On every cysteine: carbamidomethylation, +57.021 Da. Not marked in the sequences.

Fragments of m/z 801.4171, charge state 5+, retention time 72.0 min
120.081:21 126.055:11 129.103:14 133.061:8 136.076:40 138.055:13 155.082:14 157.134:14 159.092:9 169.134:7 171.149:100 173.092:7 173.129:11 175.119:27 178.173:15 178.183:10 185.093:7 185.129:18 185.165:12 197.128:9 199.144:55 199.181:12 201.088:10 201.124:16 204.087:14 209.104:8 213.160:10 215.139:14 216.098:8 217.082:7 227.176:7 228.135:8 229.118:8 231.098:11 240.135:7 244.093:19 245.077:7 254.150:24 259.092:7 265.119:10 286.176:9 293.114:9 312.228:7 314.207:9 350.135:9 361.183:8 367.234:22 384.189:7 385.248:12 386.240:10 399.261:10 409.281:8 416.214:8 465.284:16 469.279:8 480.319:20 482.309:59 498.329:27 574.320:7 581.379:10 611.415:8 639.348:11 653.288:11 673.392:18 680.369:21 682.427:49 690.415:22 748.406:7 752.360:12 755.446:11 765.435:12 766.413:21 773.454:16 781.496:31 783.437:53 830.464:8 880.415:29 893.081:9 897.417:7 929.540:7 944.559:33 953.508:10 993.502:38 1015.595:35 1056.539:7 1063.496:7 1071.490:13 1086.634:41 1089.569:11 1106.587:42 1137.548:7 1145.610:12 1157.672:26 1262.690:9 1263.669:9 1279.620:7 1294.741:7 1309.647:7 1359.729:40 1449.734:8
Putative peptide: VVLAETTNAHATLTGLHYYHQDWSHAAAYVTVPPLR
Match confidence: probable
PTMs: none
Chemical formula: C183H272N50O52
Calculated monoisotopic mass: 4002.0177 Da
Mass error: +7.8 ppm
Matched intensity: 35%
Bonds covered: 12 of 35
Source protein: Dihydropyrimidinase-related protein 5 (Dpysl5, Q9EQF6)
Residues: 266-301
Species: Mus musculus
Observed mass: 4002.049 Da
What each peak is: 175.119 -> y1, 482.309 -> y4, 581.379 -> y5, 682.427 -> y6, 781.496 -> y7, 944.559 -> y8, 1015.595 -> y9, 1086.634 -> y10, 1157.672 -> y11, 1294.741 -> y12, 199.144 -> b2, 312.228 -> b3, 465.284 -> y4-NH3, 1089.569 -> b11-H2O, 171.149 -> a2, 286.176 -> internal ATL, 385.248 -> internal LTGL, 136.076 -> Imm-Y, 159.092 -> Imm-W

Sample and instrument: Sample details: organism: Mus musculus; material: brain; treatment: sialidase. Proteins were subjected to digestion with trypsin. Fragmentation was carried out by HCD, with Orbitrap Fusion Lumos as the instrument.